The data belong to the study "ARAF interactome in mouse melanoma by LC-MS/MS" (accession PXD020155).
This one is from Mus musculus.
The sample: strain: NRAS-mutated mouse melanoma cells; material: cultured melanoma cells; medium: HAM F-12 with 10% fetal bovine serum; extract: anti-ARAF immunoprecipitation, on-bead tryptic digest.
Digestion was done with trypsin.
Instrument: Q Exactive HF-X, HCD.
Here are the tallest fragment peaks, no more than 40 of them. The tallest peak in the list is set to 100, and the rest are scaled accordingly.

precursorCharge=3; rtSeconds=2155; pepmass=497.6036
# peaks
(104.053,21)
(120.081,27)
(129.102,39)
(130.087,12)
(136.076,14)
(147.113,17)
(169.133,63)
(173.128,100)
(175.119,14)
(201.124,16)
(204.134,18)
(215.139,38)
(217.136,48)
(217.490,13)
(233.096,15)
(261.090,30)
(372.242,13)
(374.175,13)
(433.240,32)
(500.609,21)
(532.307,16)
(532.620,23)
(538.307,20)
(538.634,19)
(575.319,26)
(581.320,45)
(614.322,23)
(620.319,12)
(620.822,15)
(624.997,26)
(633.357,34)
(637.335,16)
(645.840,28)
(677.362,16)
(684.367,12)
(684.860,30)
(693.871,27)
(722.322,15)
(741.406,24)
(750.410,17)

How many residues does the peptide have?
Residue count: 13.

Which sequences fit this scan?
  SLQREPFTVTQGK, probability 99%

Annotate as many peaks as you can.
147.113: y1 | 204.134: y2 | 433.240: y4 | 532.307: y5 | 633.357: y6 | 645.840: y11++ | 201.124: b2 | 614.322: b5 | 129.102: y1-H2O | 130.087: y1-NH3 | 637.335: y11-NH3++ | 693.871: y12-NH3++ | 173.128: a2 | 120.081: imm(F)

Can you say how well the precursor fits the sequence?
By calculation the m/z is 497.6036, which means an error of +0.1 ppm.

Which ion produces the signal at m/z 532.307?
Identity of m/z 532.307: y5 - the last 5 residues (VTQGK), charge 1+.

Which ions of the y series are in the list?
y1, y2, y4, y5, y6 and y11.